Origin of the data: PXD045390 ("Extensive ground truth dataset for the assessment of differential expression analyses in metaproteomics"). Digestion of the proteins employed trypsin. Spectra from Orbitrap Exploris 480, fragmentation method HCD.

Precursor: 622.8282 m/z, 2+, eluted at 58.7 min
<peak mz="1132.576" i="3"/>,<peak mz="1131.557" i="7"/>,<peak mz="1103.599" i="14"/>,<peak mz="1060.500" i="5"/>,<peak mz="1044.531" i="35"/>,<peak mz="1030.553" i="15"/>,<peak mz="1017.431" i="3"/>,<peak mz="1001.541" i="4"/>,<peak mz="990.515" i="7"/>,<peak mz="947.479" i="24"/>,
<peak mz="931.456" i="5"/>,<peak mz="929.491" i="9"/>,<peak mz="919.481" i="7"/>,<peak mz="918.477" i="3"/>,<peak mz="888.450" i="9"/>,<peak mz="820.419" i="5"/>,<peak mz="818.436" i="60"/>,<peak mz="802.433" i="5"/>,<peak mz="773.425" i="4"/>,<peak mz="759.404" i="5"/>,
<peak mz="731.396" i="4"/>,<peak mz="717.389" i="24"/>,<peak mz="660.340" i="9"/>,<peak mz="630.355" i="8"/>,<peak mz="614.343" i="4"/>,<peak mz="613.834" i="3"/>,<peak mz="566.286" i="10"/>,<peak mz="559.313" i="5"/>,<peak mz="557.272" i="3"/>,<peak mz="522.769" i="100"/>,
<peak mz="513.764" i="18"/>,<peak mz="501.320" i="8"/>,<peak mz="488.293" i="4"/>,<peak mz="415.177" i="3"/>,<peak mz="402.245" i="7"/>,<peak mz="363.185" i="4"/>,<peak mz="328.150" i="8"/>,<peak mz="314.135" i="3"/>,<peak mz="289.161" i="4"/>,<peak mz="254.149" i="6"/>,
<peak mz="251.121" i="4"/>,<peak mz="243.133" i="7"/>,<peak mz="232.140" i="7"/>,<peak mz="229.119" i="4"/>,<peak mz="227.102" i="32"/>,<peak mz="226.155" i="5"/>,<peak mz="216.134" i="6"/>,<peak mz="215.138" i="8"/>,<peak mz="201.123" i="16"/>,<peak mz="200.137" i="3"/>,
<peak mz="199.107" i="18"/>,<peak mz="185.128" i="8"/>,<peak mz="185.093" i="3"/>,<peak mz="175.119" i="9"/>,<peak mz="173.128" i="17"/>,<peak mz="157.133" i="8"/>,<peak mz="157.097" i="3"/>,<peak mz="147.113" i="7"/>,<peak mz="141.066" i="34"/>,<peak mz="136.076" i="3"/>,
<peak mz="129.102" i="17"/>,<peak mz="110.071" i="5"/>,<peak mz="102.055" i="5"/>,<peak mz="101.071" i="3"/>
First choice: ISPETSEVLNR
Estimated confidence: 0.99
Theoretical neutral mass: 1243.6408 Da
Mass error: +0.8 ppm
Cleavages seen: 9 of 10
Source protein: DAC domain-containing protein (RL4675, Q1MA82)
Location: 10-20
Species: Rhizobium johnstonii
Neutral mass: 1243.642 Da
Stretches of unproven order: E7-V8
What each peak is: 102.055 (Imm-E), 157.097 (SP-CO internal), 173.128 (a2), 175.119 (y1), 185.093 (SP internal), 199.107 (PE-CO internal), 201.123 (b2), 227.102 (PE internal), 229.119 (EV internal), 289.161 (y2), 314.135 (SPE internal), 328.150 (PET internal), 402.245 (y3), 513.764 (y9-H2O++), 522.769 (y9++), 566.286 (y10++), 630.355 (y5), 717.389 (y6), 818.436 (y7), 947.479 (y8), 1044.531 (y9), 1131.557 (y10)